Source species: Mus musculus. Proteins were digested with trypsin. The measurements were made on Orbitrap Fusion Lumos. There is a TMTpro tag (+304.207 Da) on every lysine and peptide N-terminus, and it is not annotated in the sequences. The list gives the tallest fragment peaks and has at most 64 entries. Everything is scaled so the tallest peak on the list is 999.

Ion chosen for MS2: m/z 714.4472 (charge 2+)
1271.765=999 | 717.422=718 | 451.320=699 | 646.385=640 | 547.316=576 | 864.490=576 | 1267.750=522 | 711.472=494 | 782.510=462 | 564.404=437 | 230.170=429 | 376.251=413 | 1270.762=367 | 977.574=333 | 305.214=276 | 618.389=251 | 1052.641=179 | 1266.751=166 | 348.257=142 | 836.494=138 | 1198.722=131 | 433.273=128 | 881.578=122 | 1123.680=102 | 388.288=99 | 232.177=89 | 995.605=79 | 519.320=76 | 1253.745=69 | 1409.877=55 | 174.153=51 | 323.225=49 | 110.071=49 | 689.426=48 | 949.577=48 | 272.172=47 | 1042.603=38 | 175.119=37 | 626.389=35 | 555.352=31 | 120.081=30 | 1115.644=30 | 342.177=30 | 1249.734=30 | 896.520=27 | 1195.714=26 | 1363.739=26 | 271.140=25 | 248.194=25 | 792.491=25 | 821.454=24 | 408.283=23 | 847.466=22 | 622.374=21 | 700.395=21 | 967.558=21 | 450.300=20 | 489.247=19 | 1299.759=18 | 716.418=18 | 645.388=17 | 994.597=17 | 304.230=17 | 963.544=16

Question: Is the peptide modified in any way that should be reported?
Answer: No, nothing to report.

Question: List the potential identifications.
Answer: AGNVAFLK - 0.99

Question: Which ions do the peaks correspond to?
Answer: b5 = 717.422, y1 = 451.320, b4 = 646.385, b3 = 547.316, b6 = 864.490, y3 = 711.472, y4 = 782.510, y2 = 564.404, b1 = 376.251, b7 = 977.574, whole tag = 305.214, a4 = 618.389, y7 = 1052.641, a1 = 348.257, a6 = 836.494, b2 = 433.273, y5 = 881.578, a3 = 519.320, a5 = 689.426, a7 = 949.577, imm F = 120.081, int. GNVA = 342.177, int. GNV = 271.140, b6-NH3 = 847.466, b5-NH3 = 700.395

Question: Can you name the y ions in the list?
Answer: y1, y2, y3, y4, y5 and y7.

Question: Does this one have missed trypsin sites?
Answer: There are none.

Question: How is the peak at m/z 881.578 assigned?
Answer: Identity of m/z 881.578: y5 - the last 5 residues (VAFLK), charge 1+.